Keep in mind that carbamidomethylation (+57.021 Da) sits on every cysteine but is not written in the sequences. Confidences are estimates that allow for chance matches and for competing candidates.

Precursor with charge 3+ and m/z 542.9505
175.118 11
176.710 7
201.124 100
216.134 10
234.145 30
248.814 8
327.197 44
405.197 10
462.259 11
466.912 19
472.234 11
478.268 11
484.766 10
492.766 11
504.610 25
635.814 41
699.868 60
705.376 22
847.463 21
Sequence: DIKDEAHIKDEVSK (99%)
Modified residues: none; Theoretical neutral mass: 1625.8261 Da; Precursor error: +2.2 ppm; Cleavages seen: 9 of 13; Observed mass: 1625.830 Da; Residues the ladder does not order: E5-A6, K9-D10, E11-V12, S13-K14
What each peak is: 201.124 = a2; 216.134 = y2-H2O; 234.145 = y2; 405.197 = b7++; 462.259 = y4; 466.912 = y12+++; 472.234 = b4; 478.268 = y8++; 504.610 = y13+++; 635.814 = y11++; 699.868 = y12++; 705.376 = y6

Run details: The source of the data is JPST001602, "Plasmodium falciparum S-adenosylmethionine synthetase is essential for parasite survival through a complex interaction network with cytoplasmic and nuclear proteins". enzyme=trypsin. The technique used to fragment the peptides was HCD.